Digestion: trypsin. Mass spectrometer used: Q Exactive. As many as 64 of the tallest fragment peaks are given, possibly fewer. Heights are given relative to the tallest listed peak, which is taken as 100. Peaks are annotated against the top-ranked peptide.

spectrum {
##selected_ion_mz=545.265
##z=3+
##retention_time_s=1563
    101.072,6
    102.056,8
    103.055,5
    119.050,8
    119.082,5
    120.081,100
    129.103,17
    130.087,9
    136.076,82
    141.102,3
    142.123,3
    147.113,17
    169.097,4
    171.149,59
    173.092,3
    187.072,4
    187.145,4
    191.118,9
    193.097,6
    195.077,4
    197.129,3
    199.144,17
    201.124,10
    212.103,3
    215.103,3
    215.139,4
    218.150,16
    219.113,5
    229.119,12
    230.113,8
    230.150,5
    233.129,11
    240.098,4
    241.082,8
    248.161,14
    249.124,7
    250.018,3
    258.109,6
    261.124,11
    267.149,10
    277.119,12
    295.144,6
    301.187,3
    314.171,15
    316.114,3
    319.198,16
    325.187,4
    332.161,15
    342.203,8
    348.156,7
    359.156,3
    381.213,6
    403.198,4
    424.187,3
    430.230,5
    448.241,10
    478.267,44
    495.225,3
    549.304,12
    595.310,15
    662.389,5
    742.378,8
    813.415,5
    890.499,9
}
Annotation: immonium F 120.081, immonium Y 136.076, y1-18 129.103, y1 147.113, y3 319.198, y5 595.310, y2 248.161, int. FE 277.119, int. FF-28 267.149, y4 448.241, int. AF-28 191.118, y1-17 130.087, y6 742.378, immonium E 102.056, int. TQ 230.113, int. FEA 348.156, int. FE-28 249.124, int. FF 295.144, immonium Q 101.072, int. QE 258.109, y4-18 430.230, y2-18 230.150, y7 813.415, int. AF 219.113, a2 187.145, int. QE-18 240.098, b2 215.139, int. EG 187.072, b3-18 325.187, int. FFE 424.187, b2-18 197.129, int. TQE 359.156, int. AT 173.092, int. EEG 316.114, y3-18 301.187, int. AFFE 495.225, int. TQ-18 212.103
Best hit: ITQEEGYAFFEATK, 99%
Elemental formula: C75H108N16O25 | Share of listed intensity explained: 59% | Cleavages seen: 8 of 13 | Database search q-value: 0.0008 | Measured neutral mass: 1632.773 Da | Residues whose order the peaks leave open: I1-T2, Q3-Y7
Probable co-eluting peptide: VVDLLAPYAK/2 at m/z 544.82, with b2 199.144, y2 218.150, b3 314.171, y3 381.213, y4 478.267, y5 549.304, y6 662.389, y8 890.499